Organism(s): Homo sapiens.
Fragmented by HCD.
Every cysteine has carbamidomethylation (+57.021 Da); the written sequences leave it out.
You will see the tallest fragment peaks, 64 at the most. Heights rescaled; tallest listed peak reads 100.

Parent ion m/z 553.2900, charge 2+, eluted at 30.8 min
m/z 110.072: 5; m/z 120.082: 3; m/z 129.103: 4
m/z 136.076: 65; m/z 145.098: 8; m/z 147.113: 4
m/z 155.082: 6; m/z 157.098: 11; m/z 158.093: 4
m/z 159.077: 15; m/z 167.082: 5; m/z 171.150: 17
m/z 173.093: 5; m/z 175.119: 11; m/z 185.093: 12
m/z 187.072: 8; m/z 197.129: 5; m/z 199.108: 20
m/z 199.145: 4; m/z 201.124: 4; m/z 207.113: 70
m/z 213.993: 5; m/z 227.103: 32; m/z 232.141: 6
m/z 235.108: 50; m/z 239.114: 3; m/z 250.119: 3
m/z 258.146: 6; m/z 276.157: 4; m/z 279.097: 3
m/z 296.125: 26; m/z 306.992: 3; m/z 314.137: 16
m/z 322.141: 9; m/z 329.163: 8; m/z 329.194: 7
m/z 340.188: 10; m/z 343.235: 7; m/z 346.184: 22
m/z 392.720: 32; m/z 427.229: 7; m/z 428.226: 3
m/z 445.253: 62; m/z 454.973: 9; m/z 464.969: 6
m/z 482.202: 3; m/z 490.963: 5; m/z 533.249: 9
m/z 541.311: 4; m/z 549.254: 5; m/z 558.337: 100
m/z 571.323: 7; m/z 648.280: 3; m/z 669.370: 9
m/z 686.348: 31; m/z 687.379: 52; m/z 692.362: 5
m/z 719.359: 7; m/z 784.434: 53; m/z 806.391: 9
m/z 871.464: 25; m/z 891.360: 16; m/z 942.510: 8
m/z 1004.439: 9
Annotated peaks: 175.119 [y1+ +R], 232.141 [y2+ +G], 346.184 [y3+ +N], 445.253 [y4+ +V], 558.337 [y5+ +I], 687.379 [y6+ +E], 784.434 [y7+ +P], 392.720 [y7++], 871.464 [y8+ +S], 942.510 [y9+ +A], 235.108 [b2+ +YA], 322.141 [b3+ +S], 158.093 [y1-NH3+], 428.226 [y4-NH3+], 541.311 [y5-NH3+], 669.370 [y6-H2O+], 427.229 [y8-H2O++], 207.113 [a2+], 157.098 [int. SP-CO], 159.077 [int. AS], 167.082 [int. SP-H2O], 185.093 [int. SP], 199.108 [int. PE-CO], 227.103 [int. PE], 296.125 [int. SPE-H2O], 314.137 [int. SPE], 340.188 [int. PEI], 136.076 [imm(Y)]
Assignment: YASPEIVNGR (good, 90%)
Mods: none; Chemical formula: C48H76N14O16; Calculated mass: 1104.5564 Da; Matched intensity: 75%; Bonds covered: 9 of 9; From protein: NUAK family SNF1-like kinase 1 (NUAK1, O60285); Position in protein: 218-227